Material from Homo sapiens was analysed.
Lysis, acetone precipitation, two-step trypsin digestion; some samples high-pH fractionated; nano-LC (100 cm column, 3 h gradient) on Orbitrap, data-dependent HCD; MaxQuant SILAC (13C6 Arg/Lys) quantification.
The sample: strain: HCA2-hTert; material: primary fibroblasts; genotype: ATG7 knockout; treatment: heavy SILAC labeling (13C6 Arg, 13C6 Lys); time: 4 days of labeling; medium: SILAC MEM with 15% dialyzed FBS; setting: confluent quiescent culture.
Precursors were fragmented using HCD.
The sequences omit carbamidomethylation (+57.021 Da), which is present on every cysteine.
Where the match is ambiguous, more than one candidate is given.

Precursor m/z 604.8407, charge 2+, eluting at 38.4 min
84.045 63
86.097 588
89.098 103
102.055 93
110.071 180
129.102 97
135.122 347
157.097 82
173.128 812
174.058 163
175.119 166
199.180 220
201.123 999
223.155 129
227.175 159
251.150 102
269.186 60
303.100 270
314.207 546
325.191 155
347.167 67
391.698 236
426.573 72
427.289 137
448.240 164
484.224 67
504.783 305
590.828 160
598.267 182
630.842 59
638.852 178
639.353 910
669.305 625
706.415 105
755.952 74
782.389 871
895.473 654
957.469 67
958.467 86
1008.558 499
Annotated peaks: immonium L/I (86.097) | immonium H (110.071) | a2 (173.128) | y1 (175.119) | internal-II-CO (199.180) | b2 (201.123) | internal-II (227.175) | b3 (314.207) | y3 (347.167) | y7 2+ (391.698) | b4 (427.289) | y8 2+ (448.240) | y4 (484.224) | y9 2+ (504.783) | y5 (598.267) | y6 (669.305) | y7 (782.389) | y8 (895.473) | y9 (1008.558)
Shortlist: {"TVIIIANHGDR": "99%"}
Modifications: none
Elemental formula: C52H89N17O16
Calculated monoisotopic mass: 1207.6673 Da
Error: -0.4 ppm
Cleavages seen: 8 of 10
Organism: Homo sapiens
Precursor neutral mass: 1207.667 Da
Residues whose order the peaks leave open: T1-V2, G9-D10